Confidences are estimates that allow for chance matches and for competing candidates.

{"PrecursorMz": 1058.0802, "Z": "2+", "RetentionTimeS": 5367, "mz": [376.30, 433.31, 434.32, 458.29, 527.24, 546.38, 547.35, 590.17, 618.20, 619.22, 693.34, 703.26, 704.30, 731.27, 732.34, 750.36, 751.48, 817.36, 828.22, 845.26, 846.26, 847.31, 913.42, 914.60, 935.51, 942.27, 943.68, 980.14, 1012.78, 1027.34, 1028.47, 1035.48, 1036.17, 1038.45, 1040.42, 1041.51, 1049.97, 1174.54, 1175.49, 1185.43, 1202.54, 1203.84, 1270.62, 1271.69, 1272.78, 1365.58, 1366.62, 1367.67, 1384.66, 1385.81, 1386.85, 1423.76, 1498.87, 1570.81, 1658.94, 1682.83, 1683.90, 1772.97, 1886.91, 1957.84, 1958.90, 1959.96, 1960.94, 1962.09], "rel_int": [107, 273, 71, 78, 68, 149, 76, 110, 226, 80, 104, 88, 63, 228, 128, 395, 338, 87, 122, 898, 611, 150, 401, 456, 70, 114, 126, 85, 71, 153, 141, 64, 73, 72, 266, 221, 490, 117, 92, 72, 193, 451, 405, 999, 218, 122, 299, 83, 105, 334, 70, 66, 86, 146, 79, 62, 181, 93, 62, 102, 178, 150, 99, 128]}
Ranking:
1. (tmt)-NNC(cam)LNPLFYGFLGK(tmt)	99%
PTMs: a TMT 6/10/11-plex tag on the N-terminus, carbamidomethylation on C3 and a TMT 6/10/11-plex tag on K14; Molecular formula: C93[13C]8H153N21[15N]2O24S; Theoretical neutral mass: 2114.1389 Da; Bonds covered: 11 of 13; Protein match: Type-1 angiotensin II receptor (AGTR1, P30556); Protein positions: 294-307; Species: Homo sapiens; Order not fixed by the main ion series: N1-N2, L7-F8
Fragment ions: y(1) = 376.30; y(2) = 433.31; y(2) iso1 = 434.32; b(2) = 458.29; y(3) = 546.38; a(3) = 590.17; b(3) = 618.20; b(3) iso1 = 619.22; y(4) = 693.34; a(4) = 703.26; b(4) = 731.27; y(5) = 750.36; a(5) = 817.36; b(5)-NH3 = 828.22; b(5) = 845.26; b(5) iso1 = 846.26; y(6) = 913.42; b(6) = 942.27; b(7)-NH3 = 1038.45; prec-NH3++ = 1049.97; a(8) = 1174.54; b(8)-NH3 = 1185.43; b(8) = 1202.54; y(9) = 1270.62; b(9) = 1365.58; y(10) = 1384.66; b(12) = 1682.83

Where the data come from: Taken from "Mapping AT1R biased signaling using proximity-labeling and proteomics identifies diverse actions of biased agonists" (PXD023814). Derived from Homo sapiens. Conditions of this sample: material: cells (streptavidin-enriched proximity-labeled proteins); genotype: doxycycline-inducible AT1R-APEX overexpression; extract: biotin-streptavidin enrichment; method: TMT multiplexed labeling, Orbitrap. The proteins were cleaved with trypsin. The technique used to fragment the peptides was CID. Fragment m/z values are accurate only to about 0.5.